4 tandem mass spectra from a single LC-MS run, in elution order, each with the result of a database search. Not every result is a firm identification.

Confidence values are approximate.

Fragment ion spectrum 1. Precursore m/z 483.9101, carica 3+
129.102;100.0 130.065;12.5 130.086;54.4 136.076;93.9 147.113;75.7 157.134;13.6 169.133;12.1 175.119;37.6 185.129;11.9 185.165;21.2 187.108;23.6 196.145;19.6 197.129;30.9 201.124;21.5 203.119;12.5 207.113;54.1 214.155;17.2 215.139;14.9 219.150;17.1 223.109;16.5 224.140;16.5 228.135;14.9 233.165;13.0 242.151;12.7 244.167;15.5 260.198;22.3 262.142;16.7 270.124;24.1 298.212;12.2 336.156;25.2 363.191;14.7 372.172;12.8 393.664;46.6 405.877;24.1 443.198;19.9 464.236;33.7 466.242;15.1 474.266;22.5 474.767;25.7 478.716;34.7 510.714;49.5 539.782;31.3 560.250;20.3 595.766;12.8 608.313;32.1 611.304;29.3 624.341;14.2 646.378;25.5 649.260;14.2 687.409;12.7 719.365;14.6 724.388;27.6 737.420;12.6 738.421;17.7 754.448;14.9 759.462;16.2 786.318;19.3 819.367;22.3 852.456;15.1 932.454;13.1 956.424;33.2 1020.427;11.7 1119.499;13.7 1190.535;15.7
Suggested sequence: TAM[+15.9949]DVATGQEVAIK
Match confidence: long shot
Neutral mass: 1448.708 Da
Matched peaks:
129.102;100.0 [y1-H2O] 130.065;12.5 [?] 130.086;54.4 [y1-NH3] 136.076;93.9 [?] 147.113;75.7 [y1] 157.134;13.6 [?] 169.133;12.1 [?] 175.119;37.6 [?] 185.129;11.9 [?] 185.165;21.2 [?] 187.108;23.6 [?] 196.145;19.6 [?] 197.129;30.9 [?] 201.124;21.5 [?] 203.119;12.5 [?] 207.113;54.1 [?] 214.155;17.2 [?] 215.139;14.9 [?] 219.150;17.1 [?] 223.109;16.5 [?] 224.140;16.5 [?] 228.135;14.9 [?] 233.165;13.0 [?] 242.151;12.7 [?] 244.167;15.5 [?] 260.198;22.3 [y2] 262.142;16.7 [?] 270.124;24.1 [?] 298.212;12.2 [?] 336.156;25.2 [?] 363.191;14.7 [?] 372.172;12.8 [?] 393.664;46.6 [?] 405.877;24.1 [?] 443.198;19.9 [?] 464.236;33.7 [?] 466.242;15.1 [?] 474.266;22.5 [?] 474.767;25.7 [?] 478.716;34.7 [?] 510.714;49.5 [?] 539.782;31.3 [?] 560.250;20.3 [?] 595.766;12.8 [?] 608.313;32.1 [?] 611.304;29.3 [?] 624.341;14.2 [?] 646.378;25.5 [?] 649.260;14.2 [?] 687.409;12.7 [y6] 719.365;14.6 [?] 724.388;27.6 [?] 737.420;12.6 [?] 738.421;17.7 [?] 754.448;14.9 [?] 759.462;16.2 [?] 786.318;19.3 [?] 819.367;22.3 [?] 852.456;15.1 [?] 932.454;13.1 [?] 956.424;33.2 [?] 1020.427;11.7 [b10] 1119.499;13.7 [b11] 1190.535;15.7 [b12]

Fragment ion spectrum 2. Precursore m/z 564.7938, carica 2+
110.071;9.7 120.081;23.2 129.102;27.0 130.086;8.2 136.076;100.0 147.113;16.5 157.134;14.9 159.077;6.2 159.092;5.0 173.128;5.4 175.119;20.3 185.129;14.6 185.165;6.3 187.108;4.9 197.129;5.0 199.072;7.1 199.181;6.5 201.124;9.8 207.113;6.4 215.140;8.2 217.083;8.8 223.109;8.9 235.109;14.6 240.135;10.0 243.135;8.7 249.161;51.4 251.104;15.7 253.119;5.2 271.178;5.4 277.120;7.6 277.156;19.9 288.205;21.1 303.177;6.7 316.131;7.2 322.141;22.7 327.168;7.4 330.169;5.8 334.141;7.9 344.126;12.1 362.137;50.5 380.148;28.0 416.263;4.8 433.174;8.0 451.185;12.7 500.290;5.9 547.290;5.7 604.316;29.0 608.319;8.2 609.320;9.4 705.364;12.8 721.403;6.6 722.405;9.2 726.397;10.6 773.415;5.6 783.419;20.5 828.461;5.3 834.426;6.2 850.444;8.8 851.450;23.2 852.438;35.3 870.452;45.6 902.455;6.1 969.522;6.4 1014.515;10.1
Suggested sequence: GTVSGYFLAGR via the M+1 peak
Match confidence: very likely
Modified residues: none | Elemental formula: C51H78N14O15 | Share of listed intensity explained: 32% | Neutral mass: 1127.573 Da (M+1 peak)
Matched peaks:
110.071;9.7 [?] 120.081;23.2 [Imm-F] 129.102;27.0 [?] 130.086;8.2 [?] 136.076;100.0 [Imm-Y] 147.113;16.5 [?] 157.134;14.9 [?] 159.077;6.2 [b2] 159.092;5.0 [?] 173.128;5.4 [?] 175.119;20.3 [y1] 185.129;14.6 [?] 185.165;6.3 [?] 187.108;4.9 [?] 197.129;5.0 [?] 199.072;7.1 [?] 199.181;6.5 [?] 201.124;9.8 [?] 207.113;6.4 [?] 215.140;8.2 [?] 217.083;8.8 [?] 223.109;8.9 [?] 235.109;14.6 [?] 240.135;10.0 [b3-H2O] 243.135;8.7 [?] 249.161;51.4 [?] 251.104;15.7 [?] 253.119;5.2 [?] 271.178;5.4 [?] 277.120;7.6 [?] 277.156;19.9 [?] 288.205;21.1 [?] 303.177;6.7 [y3] 316.131;7.2 [?] 322.141;22.7 [?] 327.168;7.4 [b4-H2O] 330.169;5.8 [?] 334.141;7.9 [?] 344.126;12.1 [?] 362.137;50.5 [?] 380.148;28.0 [?] 416.263;4.8 [y4] 433.174;8.0 [?] 451.185;12.7 [?] 500.290;5.9 [?] 547.290;5.7 [?] 604.316;29.0 [?] 608.319;8.2 [?] 609.320;9.4 [?] 705.364;12.8 [?] 721.403;6.6 [?] 722.405;9.2 [?] 726.397;10.6 [y6] 773.415;5.6 [?] 783.419;20.5 [y7] 828.461;5.3 [?] 834.426;6.2 [?] 850.444;8.8 [?] 851.450;23.2 [?] 852.438;35.3 [y8-H2O] 870.452;45.6 [y8] 902.455;6.1 [?] 969.522;6.4 [y9] 1014.515;10.1 [?]

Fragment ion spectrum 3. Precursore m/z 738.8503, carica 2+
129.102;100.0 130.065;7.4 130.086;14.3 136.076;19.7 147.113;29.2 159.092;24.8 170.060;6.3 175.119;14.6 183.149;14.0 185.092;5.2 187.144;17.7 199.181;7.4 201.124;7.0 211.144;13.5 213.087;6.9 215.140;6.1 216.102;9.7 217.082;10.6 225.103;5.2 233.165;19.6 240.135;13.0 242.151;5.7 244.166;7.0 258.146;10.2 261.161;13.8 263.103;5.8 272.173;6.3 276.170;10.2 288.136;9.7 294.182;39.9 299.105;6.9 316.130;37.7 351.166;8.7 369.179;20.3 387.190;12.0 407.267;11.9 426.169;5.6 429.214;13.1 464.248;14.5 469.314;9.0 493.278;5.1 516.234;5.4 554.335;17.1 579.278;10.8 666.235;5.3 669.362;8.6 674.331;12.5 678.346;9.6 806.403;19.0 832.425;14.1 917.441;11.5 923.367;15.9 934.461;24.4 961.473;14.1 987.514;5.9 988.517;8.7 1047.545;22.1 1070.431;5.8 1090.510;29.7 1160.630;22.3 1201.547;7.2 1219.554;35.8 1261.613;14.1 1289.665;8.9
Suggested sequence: KEEEEGQNTVWK
Match confidence: toss-up
Other possibilities: EKEEEGQNTVWK (long shot); EKEETKGDPDSNK (long shot)
Neutral mass: 1475.686 Da
Matched peaks (first sequence):
129.102;100.0 [y1-H2O] 130.065;7.4 [?] 130.086;14.3 [y1-NH3] 136.076;19.7 [?] 147.113;29.2 [y1] 159.092;24.8 [Imm-W] 170.060;6.3 [?] 175.119;14.6 [?] 183.149;14.0 [?] 185.092;5.2 [?] 187.144;17.7 [?] 199.181;7.4 [?] 201.124;7.0 [?] 211.144;13.5 [?] 213.087;6.9 [?] 215.140;6.1 [?] 216.102;9.7 [?] 217.082;10.6 [?] 225.103;5.2 [?] 233.165;19.6 [?] 240.135;13.0 [b2-H2O] 242.151;5.7 [?] 244.166;7.0 [?] 258.146;10.2 [b2] 261.161;13.8 [?] 263.103;5.8 [?] 272.173;6.3 [?] 276.170;10.2 [?] 288.136;9.7 [?] 294.182;39.9 [?] 299.105;6.9 [?] 316.130;37.7 [?] 351.166;8.7 [?] 369.179;20.3 [b3-H2O] 387.190;12.0 [b3] 407.267;11.9 [?] 426.169;5.6 [?] 429.214;13.1 [?] 464.248;14.5 [?] 469.314;9.0 [?] 493.278;5.1 [?] 516.234;5.4 [b4] 554.335;17.1 [?] 579.278;10.8 [?] 666.235;5.3 [?] 669.362;8.6 [?] 674.331;12.5 [?] 678.346;9.6 [?] 806.403;19.0 [?] 832.425;14.1 [y7] 917.441;11.5 [?] 923.367;15.9 [?] 934.461;24.4 [?] 961.473;14.1 [y8] 987.514;5.9 [?] 988.517;8.7 [?] 1047.545;22.1 [?] 1070.431;5.8 [?] 1090.510;29.7 [y9] 1160.630;22.3 [?] 1201.547;7.2 [y10-H2O] 1219.554;35.8 [y10] 1261.613;14.1 [?] 1289.665;8.9 [?]

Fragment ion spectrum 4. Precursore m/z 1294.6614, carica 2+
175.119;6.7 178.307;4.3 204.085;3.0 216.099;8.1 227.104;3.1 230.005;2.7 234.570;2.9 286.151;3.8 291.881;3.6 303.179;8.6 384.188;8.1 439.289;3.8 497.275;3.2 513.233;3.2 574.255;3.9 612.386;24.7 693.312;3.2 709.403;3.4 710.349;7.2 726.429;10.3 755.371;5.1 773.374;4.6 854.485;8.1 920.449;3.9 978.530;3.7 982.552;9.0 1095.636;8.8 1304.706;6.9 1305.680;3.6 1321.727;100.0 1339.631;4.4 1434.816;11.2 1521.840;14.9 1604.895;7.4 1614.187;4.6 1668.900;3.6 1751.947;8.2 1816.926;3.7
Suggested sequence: SGSLSVEEFMSLPELQQNPLVQR
Match confidence: very likely
Modified residues: none | Elemental formula: C112H182N30O38S | Share of listed intensity explained: 69% | Neutral mass: 2587.308 Da
Matched peaks:
175.119;6.7 [y1] 178.307;4.3 [?] 204.085;3.0 [?] 216.099;8.1 [?] 227.104;3.1 [internal PE] 230.005;2.7 [?] 234.570;2.9 [?] 286.151;3.8 [y2-NH3] 291.881;3.6 [?] 303.179;8.6 [y2] 384.188;8.1 [?] 439.289;3.8 [?] 497.275;3.2 [?] 513.233;3.2 [?] 574.255;3.9 [?] 612.386;24.7 [y5] 693.312;3.2 [?] 709.403;3.4 [y6-NH3] 710.349;7.2 [internal PELQQN] 726.429;10.3 [y6] 755.371;5.1 [?] 773.374;4.6 [?] 854.485;8.1 [y7] 920.449;3.9 [?] 978.530;3.7 [?] 982.552;9.0 [y8] 1095.636;8.8 [y9] 1304.706;6.9 [y11-NH3] 1305.680;3.6 [?] 1321.727;100.0 [y11] 1339.631;4.4 [?] 1434.816;11.2 [y12] 1521.840;14.9 [y13] 1604.895;7.4 [?] 1614.187;4.6 [?] 1668.900;3.6 [?] 1751.947;8.2 [?] 1816.926;3.7 [?]

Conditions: Recorded for this sample: organism: Pseudodiploria strigosa; material: coral nubbin (tissue with skeleton). The proteins were cleaved with trypsin. What were the spectra measured on? Orbitrap Fusion Lumos.